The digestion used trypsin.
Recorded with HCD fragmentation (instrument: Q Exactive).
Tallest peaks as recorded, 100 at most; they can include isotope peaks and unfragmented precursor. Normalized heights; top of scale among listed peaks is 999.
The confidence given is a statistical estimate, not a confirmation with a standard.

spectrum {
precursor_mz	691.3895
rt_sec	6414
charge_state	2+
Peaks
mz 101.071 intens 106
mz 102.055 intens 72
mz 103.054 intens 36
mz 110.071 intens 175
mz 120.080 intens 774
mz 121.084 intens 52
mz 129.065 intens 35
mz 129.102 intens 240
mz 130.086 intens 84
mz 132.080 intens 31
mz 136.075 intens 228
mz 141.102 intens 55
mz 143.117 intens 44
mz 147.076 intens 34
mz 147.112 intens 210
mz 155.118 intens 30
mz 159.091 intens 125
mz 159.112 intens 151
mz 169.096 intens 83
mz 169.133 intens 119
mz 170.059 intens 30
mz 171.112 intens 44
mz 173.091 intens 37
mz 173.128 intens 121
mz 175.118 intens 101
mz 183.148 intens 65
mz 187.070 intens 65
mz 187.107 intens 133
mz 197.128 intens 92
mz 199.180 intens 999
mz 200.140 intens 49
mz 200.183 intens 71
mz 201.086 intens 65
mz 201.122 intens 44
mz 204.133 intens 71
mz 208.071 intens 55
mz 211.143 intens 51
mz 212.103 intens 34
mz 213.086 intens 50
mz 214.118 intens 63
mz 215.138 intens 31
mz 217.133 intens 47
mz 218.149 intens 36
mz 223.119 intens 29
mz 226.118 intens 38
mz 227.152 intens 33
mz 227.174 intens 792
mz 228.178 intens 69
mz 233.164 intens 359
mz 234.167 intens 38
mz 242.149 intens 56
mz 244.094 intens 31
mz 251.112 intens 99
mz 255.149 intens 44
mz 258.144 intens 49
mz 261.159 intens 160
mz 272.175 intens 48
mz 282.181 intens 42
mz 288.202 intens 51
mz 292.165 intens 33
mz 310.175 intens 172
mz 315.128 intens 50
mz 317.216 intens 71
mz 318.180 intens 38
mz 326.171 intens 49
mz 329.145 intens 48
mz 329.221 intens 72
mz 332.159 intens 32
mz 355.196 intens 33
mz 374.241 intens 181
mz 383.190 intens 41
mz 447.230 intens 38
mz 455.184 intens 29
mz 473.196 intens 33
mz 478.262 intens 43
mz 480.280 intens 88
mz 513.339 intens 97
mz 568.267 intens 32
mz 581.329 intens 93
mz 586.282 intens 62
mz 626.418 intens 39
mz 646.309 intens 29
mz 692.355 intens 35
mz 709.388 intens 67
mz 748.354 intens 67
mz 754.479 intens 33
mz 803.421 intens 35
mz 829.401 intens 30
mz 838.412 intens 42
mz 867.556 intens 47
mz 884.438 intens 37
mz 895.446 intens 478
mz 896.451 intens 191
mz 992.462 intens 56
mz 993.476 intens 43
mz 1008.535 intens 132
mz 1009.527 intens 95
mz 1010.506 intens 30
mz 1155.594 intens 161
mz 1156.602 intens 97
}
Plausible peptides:
1. LIFLGEQTGIYK (high, 99%)
Modifications: none | Elemental formula: C66H104N14O18 | Calculated mass: 1380.7653 Da | Error: -0.6 ppm | Intensity explained: 62% | Bond coverage: 8 of 11 | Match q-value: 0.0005
Fragment matches:
mz,ion
101.071,imm. Q
102.055,imm. E
120.080,imm. F
121.084,imm. F iso1
129.102,y1-H2O
130.086,y1-NH3
136.075,imm. Y
143.117,int(LG-CO)
147.112,y1
171.112,int(LG)
187.070,int(GE)
199.180,a2
200.183,a2 iso1
227.174,b2
228.178,b2 iso1
233.164,int(IF-CO)
234.167,int(IF-CO) iso1
261.159,int(IF)
292.165,y2-H2O
310.175,y2
315.128,int(GEQ)
318.180,int(FLG)
355.196,y6²⁺
374.241,b3
480.280,y4
581.329,y5
709.388,y6
895.446,y8
896.451,y8 iso1
1008.535,y9
1155.594,y10
1156.602,y10 iso1